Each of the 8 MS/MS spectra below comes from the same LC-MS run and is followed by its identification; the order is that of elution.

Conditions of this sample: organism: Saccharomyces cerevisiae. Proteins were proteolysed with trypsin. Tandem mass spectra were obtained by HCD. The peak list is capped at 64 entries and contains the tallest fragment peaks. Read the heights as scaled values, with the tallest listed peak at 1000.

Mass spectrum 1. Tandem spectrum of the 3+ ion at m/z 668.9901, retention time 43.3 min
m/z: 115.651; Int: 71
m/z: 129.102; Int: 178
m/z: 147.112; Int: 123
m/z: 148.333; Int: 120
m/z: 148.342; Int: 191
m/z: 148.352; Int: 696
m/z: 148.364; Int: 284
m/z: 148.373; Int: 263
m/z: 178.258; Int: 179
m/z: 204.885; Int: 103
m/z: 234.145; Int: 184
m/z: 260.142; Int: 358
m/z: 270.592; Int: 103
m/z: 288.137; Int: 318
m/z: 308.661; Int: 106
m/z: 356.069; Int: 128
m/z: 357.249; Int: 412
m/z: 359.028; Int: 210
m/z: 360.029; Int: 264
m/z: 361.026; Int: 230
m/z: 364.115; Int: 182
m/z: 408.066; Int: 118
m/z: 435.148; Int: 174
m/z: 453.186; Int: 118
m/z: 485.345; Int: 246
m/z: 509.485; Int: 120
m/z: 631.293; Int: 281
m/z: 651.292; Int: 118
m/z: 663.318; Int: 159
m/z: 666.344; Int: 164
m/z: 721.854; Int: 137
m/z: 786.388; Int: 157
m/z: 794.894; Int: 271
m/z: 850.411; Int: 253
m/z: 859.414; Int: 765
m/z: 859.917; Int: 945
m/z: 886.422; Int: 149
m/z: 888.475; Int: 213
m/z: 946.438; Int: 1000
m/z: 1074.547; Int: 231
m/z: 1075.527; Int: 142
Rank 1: IC[+71.0371]EQEEKGESSNDKPLK, 0.90
Marked peaks: y1-H2O 129.102 | y1 147.112 | a2 260.142 | b2 288.137 | y3 357.249 | y4 485.345 | y16 3+ 631.293 | parent-NH3 3+ 663.318 | y12 2+ 666.344 | y13-H2O 2+ 721.854 | y14-NH3 2+ 786.388 | y14 2+ 794.894 | y15-H2O 2+ 850.411 | y15 2+ 859.414 | y15 2+ isotope 859.917 | y8 888.475 | y16 2+ 946.438 | y10 1074.547

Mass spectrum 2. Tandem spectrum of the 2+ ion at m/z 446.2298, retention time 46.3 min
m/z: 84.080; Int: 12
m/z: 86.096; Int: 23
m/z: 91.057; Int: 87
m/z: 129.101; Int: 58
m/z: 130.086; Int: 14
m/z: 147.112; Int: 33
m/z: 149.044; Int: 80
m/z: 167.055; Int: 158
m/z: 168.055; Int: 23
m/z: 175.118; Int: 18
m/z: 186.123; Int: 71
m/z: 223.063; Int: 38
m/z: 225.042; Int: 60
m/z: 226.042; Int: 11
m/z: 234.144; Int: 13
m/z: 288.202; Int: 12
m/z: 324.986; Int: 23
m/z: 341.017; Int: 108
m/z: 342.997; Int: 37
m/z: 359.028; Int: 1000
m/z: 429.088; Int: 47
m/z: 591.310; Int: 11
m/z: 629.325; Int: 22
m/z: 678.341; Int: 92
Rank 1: NVSSSEIR, 0.90
Marked peaks: immonium L/I 86.096 | y1 175.118 | a2 186.123 | y2 288.202 | y5 591.310 | y6 678.341

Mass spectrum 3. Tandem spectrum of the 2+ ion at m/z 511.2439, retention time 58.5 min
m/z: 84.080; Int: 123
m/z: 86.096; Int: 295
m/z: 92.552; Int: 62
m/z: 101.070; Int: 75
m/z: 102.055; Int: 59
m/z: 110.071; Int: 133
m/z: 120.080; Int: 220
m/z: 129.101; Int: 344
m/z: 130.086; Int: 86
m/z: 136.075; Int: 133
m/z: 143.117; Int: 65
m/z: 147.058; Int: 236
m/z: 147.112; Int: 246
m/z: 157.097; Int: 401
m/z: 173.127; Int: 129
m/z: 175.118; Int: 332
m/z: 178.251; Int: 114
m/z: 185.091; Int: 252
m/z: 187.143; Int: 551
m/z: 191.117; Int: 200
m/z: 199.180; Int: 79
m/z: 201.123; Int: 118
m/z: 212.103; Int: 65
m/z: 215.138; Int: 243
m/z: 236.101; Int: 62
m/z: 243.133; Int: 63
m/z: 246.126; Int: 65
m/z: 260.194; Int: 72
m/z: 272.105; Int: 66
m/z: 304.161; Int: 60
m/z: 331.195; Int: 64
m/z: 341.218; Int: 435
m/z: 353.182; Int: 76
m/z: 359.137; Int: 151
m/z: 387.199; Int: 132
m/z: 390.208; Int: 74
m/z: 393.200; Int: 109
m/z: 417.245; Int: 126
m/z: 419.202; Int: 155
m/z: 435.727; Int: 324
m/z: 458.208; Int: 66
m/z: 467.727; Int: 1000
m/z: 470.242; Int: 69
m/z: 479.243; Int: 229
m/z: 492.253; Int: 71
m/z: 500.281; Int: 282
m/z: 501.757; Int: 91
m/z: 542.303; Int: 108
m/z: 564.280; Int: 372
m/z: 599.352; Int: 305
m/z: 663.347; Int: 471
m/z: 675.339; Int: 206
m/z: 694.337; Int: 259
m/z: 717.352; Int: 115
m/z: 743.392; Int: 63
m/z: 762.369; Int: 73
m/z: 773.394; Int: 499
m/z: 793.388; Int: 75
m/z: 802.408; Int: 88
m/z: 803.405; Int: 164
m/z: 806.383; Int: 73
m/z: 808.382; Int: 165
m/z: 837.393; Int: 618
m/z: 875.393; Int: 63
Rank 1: SPC[+71.0371]VM[+15.9949]IER, 0.90
Marked peaks: immonium L/I 86.096 | immonium E 102.055 | a2 157.097 | y1 175.118 | b2 185.091 | y2 304.161 | b3 359.137 | y6-CH4SO 2+ 387.199 | y3 417.245 | y6 2+ 419.202 | y7-CH4SO 2+ 435.727 | b4 458.208 | y7 2+ 467.727 | parent-CH4SO 2+ 479.243 | y4-CH4SO 500.281 | y4 564.280 | y5-CH4SO 599.352 | y5 663.347 | y6-CH4SO 773.394 | y6 837.393

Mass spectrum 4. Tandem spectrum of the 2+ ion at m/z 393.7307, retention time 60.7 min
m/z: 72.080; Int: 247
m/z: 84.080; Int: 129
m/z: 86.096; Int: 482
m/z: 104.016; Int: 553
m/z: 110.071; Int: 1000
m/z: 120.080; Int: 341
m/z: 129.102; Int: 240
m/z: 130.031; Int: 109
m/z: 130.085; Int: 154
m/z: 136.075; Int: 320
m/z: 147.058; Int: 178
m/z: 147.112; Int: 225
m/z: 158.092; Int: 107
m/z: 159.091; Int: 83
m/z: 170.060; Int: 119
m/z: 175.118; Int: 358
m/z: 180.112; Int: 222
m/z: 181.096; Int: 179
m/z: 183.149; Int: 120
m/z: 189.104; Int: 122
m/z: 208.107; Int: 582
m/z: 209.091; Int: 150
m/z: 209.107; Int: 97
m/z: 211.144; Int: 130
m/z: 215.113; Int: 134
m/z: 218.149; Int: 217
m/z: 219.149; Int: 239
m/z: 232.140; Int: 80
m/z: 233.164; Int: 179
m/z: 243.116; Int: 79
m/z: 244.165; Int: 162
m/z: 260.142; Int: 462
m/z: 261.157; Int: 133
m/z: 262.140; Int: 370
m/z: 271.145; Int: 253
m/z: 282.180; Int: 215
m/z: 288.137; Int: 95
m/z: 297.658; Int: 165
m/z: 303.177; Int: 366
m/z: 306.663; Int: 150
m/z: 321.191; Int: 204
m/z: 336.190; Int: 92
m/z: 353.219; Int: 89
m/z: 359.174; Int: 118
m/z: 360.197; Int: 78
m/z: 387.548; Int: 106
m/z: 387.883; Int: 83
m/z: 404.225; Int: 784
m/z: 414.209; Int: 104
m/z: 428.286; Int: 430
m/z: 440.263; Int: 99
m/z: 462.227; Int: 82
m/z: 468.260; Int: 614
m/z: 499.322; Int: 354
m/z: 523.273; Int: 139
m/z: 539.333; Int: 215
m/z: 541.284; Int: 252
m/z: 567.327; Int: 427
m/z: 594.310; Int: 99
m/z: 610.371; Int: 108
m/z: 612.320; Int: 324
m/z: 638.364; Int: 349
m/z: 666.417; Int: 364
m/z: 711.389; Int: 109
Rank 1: C[+71.0371]LAALPK, 0.90
Marked peaks: immonium K-NH3 84.080 | immonium L/I 86.096 | y1-H2O 129.102 | y1-NH3 130.085 | a1 147.058 | y1 147.112 | y2 244.165 | a2 260.142 | b2 288.137 | b3 359.174 | y4 428.286 | y5 499.322

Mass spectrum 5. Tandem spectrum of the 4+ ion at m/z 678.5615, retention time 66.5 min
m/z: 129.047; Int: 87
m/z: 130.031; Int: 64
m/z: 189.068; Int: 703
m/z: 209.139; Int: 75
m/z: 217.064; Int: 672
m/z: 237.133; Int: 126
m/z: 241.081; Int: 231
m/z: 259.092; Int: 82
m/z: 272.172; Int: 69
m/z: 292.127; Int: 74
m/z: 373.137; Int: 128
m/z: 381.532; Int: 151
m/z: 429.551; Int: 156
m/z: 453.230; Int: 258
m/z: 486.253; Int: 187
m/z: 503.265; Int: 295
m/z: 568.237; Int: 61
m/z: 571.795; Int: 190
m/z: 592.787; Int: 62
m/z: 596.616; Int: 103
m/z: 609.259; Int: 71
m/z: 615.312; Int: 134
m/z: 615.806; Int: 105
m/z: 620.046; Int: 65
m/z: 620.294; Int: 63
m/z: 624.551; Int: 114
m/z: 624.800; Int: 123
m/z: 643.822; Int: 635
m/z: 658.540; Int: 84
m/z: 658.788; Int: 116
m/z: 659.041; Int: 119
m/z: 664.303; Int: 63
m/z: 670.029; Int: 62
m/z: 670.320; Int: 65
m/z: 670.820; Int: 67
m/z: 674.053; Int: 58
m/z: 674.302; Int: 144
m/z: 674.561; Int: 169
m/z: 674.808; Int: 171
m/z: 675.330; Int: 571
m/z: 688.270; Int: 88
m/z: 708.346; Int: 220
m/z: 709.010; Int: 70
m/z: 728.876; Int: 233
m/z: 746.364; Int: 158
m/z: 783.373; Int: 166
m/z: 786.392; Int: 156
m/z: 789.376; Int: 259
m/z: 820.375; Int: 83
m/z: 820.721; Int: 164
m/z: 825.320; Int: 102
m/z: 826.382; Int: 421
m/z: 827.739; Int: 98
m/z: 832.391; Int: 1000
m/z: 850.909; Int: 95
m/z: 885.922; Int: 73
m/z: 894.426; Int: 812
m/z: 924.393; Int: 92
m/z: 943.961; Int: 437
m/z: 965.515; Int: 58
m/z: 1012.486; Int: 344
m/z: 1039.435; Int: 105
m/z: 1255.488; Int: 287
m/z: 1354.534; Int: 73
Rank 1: [+42.0106]-C[+71.0371]EENVHVSEDVAGSHGSFTNARPR, 0.90
Marked peaks: a1 189.068 | int(VH-CO) 209.139 | b1 217.064 | int(VH) 237.133 | int(EE-H2O) 241.081 | int(EE) 259.092 | y2 272.172 | int(GSF) 292.127 | int(EEN) 373.137 | y10 3+ 381.532 | y12 3+ 429.551 | y13 3+ 453.230 | y14 3+ 486.253 | y9 2+ 503.265 | y10 2+ 571.795 | y17 3+ 596.616 | y11 2+ 615.312 | y23 4+ 624.551 | y23 4+ isotope 624.800 | y12 2+ 643.822 | y13-NH3 2+ 670.820 | parent-H2O 4+ 674.053 | parent-NH3 4+ 674.302 | y19 3+ 675.330 | b5 688.270 | y20 3+ 708.346 | y14 2+ 728.876 | y21 3+ 746.364 | y15 2+ 786.392 | y22 3+ 789.376 | b6 825.320 | y23 3+ 832.391 | y16 2+ 850.909 | y17-NH3 2+ 885.922 | y17 2+ 894.426 | b7 924.393 | y18 2+ 943.961 | y19 2+ 1012.486 | b10 1255.488

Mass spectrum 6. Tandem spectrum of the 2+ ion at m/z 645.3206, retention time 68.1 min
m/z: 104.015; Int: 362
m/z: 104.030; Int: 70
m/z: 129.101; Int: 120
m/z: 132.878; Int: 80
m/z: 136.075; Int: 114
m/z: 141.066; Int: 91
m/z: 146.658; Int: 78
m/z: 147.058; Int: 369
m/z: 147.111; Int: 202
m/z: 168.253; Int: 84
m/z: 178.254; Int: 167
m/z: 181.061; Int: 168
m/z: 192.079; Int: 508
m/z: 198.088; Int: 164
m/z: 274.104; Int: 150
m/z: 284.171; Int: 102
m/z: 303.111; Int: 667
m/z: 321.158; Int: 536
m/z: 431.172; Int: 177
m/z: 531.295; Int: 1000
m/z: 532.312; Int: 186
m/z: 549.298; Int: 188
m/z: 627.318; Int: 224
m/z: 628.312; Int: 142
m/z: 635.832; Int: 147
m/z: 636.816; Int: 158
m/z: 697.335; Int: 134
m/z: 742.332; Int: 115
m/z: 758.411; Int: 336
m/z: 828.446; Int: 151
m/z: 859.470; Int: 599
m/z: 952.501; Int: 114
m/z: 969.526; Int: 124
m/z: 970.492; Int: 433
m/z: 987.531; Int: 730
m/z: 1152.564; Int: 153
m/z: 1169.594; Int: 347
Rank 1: C[+71.0371]QQTLNPLC[+71.0371]K, 0.90
Marked peaks: y1-H2O 129.101 | a1 147.058 | y1 147.111 | b2 303.111 | y2 321.158 | b3 431.172 | y4 531.295 | y9-H2O 2+ 549.298 | y5-NH3 628.312 | parent-NH3 2+ 636.816 | y6 758.411 | y7 859.470 | y8-H2O 969.526 | y8-NH3 970.492 | y8 987.531

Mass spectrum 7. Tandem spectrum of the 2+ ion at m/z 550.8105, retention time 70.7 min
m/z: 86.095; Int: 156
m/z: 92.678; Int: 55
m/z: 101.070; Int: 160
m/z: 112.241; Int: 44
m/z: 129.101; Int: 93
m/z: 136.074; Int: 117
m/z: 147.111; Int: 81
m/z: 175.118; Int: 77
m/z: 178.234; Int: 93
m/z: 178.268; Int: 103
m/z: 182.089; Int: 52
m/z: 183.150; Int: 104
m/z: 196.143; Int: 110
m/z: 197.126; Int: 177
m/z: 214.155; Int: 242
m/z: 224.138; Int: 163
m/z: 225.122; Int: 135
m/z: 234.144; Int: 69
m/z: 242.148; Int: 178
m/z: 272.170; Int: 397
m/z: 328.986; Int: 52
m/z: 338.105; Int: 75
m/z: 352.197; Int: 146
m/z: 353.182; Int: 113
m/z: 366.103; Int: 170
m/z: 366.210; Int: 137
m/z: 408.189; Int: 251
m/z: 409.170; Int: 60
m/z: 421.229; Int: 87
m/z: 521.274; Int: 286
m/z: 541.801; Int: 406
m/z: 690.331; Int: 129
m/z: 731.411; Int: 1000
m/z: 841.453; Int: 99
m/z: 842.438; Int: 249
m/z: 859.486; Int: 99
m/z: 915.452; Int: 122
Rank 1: QLQPILC[+71.0371]SK, 0.90
Marked peaks: immonium L/I 86.095 | a1 101.070 | y1-H2O 129.101 | y1 147.111 | a2 214.155 | b2-H2O 224.138 | b2-NH3 225.122 | y2 234.144 | b2 242.148 | b3-H2O 352.197 | b3-NH3 353.182 | y6 2+ 366.210 | y3 408.189 | y7-H2O 2+ 421.229 | y4 521.274 | parent-H2O 2+ 541.801 | y6 731.411 | y7-H2O 841.453 | y7-NH3 842.438

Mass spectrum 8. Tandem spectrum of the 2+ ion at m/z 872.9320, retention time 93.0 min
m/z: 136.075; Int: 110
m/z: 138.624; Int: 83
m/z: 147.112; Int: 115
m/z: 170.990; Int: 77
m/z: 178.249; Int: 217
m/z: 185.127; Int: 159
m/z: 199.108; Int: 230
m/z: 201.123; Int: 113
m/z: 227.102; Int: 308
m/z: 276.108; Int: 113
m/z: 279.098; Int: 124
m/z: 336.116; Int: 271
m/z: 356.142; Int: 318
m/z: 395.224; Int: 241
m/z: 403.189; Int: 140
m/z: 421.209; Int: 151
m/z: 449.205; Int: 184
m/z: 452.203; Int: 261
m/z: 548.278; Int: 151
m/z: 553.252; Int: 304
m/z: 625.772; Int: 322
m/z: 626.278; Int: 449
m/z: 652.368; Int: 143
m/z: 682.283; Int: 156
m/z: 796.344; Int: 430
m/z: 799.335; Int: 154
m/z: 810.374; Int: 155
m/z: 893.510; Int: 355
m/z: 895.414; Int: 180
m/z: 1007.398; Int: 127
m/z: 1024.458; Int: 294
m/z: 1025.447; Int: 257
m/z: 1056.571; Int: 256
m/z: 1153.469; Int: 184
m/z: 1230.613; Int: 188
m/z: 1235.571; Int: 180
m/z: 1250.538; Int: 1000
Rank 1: LANDTC[+71.0371]YGLASAVFTK, 0.90
Marked peaks: immonium Y 136.075 | y1 147.112 | b2 185.127 | y3 395.224 | y6 652.368 | y9 893.510 | y10 1056.571 | y11 1230.613